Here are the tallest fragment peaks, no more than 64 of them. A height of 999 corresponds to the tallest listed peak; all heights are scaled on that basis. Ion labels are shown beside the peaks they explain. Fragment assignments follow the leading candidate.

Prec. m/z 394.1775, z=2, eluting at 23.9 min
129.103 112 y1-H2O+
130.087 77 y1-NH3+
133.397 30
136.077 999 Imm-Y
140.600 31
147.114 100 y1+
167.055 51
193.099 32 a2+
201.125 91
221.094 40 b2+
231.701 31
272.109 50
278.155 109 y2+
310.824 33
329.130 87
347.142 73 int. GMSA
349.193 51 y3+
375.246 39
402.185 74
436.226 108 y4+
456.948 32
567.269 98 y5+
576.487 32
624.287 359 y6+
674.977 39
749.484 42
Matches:
- YGMSAMK 0.99
Modifications: none
Theoretical neutral mass: 786.3404 Da
Error: +0.0 ppm
Cleavages seen: 6 of 6
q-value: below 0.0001
Source protein: LOW QUALITY PROTEIN: baculoviral IAP repeat-containing protein 6-like (LOC113492500, A0A7E5VBV7)
Position in protein: 1664-1670
Neutral mass: 786.340 Da
Order not shown by the fragments: none

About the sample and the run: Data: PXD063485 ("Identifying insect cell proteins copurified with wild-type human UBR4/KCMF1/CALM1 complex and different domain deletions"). Source organism: Trichoplusia ni. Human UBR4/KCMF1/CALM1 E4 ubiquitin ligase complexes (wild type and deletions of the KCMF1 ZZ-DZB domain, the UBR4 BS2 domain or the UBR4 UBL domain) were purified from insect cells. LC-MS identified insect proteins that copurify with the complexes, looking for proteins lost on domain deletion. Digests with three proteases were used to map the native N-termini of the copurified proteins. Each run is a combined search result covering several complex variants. Recorded for this sample: strain: High Five cells; material: purified recombinant human UBR4/KCMF1/CALM1 complex with copurified insect proteins; extract: HisTrap affinity and size-exclusion purification. The proteins had been digested by trypsin. Mass spectrometer Orbitrap Exploris 480, fragmentation HCD.